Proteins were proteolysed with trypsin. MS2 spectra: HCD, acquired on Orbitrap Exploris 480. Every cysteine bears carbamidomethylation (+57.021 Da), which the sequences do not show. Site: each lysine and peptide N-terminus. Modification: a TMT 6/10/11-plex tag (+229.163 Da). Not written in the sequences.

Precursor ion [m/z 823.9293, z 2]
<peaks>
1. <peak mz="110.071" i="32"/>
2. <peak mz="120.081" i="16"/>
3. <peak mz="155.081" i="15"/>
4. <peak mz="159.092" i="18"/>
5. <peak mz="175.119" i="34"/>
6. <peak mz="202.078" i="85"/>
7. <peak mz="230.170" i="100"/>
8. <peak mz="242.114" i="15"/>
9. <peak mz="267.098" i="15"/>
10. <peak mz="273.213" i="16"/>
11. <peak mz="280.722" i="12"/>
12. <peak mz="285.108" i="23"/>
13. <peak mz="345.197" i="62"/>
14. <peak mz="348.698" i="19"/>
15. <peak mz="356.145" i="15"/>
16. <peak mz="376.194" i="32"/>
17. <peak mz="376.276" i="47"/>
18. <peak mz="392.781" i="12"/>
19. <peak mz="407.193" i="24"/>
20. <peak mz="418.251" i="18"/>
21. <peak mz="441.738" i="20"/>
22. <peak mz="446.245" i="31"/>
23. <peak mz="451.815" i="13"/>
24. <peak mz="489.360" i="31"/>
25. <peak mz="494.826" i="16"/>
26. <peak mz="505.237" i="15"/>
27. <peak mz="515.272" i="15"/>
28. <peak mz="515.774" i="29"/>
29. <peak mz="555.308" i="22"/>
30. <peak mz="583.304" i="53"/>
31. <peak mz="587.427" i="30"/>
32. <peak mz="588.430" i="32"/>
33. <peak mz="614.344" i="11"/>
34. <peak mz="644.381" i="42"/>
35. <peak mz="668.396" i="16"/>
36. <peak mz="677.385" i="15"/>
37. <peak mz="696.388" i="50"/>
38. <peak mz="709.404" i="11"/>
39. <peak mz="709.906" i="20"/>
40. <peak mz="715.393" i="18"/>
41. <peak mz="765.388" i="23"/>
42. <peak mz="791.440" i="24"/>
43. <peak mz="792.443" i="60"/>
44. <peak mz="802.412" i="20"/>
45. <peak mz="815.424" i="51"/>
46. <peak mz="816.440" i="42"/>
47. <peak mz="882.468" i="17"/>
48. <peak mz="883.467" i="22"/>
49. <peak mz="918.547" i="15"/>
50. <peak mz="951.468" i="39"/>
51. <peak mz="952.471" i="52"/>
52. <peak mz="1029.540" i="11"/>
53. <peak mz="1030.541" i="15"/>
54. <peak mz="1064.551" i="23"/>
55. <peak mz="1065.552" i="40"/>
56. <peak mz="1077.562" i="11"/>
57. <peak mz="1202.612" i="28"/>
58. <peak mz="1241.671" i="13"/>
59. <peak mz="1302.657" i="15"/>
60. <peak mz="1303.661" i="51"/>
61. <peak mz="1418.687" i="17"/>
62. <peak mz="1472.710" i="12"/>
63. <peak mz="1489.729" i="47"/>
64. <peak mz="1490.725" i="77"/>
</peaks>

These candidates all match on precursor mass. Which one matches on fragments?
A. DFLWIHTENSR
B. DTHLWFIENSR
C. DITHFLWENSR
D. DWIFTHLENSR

DTHLWFIENSR, listed as B.

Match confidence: 0.99
Peak identities:
ion	m/z
whole tag	230.170
b1+	345.197
b3+	583.304
b4+	696.388
y7+	951.468
y1+	175.119
imm H	110.071
y3+	376.194
b2+	446.245
y6+	765.388
y8+	1064.551
a3+	555.308
b5++	441.738
a2+	418.251
imm W	159.092
b5+	882.468
imm F	120.081
a4+	668.396
b6++	515.272
y10+	1302.657
y4+	505.237
b6+	1029.540